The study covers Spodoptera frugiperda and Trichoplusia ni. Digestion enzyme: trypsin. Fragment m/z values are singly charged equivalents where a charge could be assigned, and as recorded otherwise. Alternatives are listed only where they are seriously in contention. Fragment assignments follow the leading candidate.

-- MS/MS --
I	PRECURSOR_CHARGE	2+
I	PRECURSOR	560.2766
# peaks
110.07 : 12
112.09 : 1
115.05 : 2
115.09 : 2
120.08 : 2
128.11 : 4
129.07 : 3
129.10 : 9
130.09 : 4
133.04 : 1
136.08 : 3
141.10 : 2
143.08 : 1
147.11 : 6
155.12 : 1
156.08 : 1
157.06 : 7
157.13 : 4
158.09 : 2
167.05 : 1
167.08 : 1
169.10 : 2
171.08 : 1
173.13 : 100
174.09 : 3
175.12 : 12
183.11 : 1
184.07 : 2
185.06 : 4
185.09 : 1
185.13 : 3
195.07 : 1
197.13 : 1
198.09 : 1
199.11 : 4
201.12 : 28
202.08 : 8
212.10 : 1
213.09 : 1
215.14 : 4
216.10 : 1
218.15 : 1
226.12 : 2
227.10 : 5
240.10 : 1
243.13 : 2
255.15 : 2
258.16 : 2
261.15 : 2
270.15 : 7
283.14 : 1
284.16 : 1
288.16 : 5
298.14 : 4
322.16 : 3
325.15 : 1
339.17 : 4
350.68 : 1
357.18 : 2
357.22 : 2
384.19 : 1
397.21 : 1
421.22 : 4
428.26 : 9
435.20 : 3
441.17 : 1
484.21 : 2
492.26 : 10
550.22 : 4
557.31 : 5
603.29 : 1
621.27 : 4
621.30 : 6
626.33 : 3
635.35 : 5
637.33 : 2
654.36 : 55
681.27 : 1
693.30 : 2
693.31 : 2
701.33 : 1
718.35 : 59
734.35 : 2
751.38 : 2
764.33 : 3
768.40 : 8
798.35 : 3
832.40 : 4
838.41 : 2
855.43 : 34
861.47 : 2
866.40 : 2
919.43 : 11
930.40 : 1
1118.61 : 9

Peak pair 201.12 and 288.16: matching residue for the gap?
Measured gap 87.04 versus residue mass 87.03: a match to serine (S).

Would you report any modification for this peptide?
Yes, the peptide bears oxidation on M9.

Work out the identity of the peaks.
175.12	y1
322.16	y2
421.22	y3
492.26	y4
621.30	y5
718.35	y6
832.40	y7
919.43	y8
201.12	b2
288.16	b3
158.09	y1-NH3
258.16	y2-CH4SO
357.22	y3-CH4SO
428.26	y4-CH4SO
557.31	y5-CH4SO
603.29	y5-H2O
654.36	y6-CH4SO
701.33	y6-NH3
350.68	y6-H2O²⁺
768.40	y7-CH4SO
855.43	y8-CH4SO
183.11	b2-H2O
270.15	b3-H2O
384.19	b4-H2O
173.13	a2
174.09	internal SN-CO
184.07	internal SN-H2O
199.11	internal PE-CO
202.08	internal SN
212.10	internal NP
227.10	internal PE
298.14	internal PEA
397.21	internal PEAV
112.09	immonium R-NH3

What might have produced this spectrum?
SISNPEAVM(ox)R - 99%

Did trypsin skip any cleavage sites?
Count: 0.

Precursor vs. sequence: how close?
With a calculated m/z of 560.2768, the error comes to -0.3 ppm.

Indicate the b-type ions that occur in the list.
b2 and b3.